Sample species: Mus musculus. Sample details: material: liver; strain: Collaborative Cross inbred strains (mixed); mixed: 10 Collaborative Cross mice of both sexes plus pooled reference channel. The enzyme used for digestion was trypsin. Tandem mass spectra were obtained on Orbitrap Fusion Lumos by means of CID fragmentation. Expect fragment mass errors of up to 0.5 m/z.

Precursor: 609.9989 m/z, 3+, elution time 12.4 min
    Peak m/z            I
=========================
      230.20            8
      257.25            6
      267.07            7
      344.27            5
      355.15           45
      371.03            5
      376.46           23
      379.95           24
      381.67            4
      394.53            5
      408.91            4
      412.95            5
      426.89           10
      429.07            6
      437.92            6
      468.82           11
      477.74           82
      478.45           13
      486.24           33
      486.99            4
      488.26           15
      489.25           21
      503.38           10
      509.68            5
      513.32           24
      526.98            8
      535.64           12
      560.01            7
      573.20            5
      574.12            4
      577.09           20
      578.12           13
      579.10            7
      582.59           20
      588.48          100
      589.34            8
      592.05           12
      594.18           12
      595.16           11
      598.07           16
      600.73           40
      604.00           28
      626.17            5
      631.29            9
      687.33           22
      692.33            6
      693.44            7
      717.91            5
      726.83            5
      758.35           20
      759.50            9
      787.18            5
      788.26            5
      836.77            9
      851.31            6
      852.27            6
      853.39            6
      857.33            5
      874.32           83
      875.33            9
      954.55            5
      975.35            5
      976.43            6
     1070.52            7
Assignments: y2^2 (257.25), y1 (376.46), y5^2 (379.95), b6^2 (437.92), y7-H2O^2 (468.82), y7^2 (477.74), b7^2 (486.24), b3 (503.38), y2 (513.32), y8^2 or b8^2 (535.64), precursor-H2O^3 (604.00), b4 (631.29), y4 (687.33), b12^2 (726.83), y5 (758.35), b6 (874.32), b6 M+1 (875.33), y7 (954.55), b8 (1070.52)
Proposed peptide: (tmt)-AAMQQDPVASSHK(tmt) [99%]
PTMs: a TMT 6/10/11-plex tag on the N-terminus and a TMT 6/10/11-plex tag on K13 | Theoretical neutral mass: 1826.9715 Da | Error: +1.9 ppm | Intensity explained: 44% | Cleavages seen: 8 of 12 | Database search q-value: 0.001 | Termini: one end was not made by the enzyme | Order not shown by the fragments: A1-M3, Q5-D6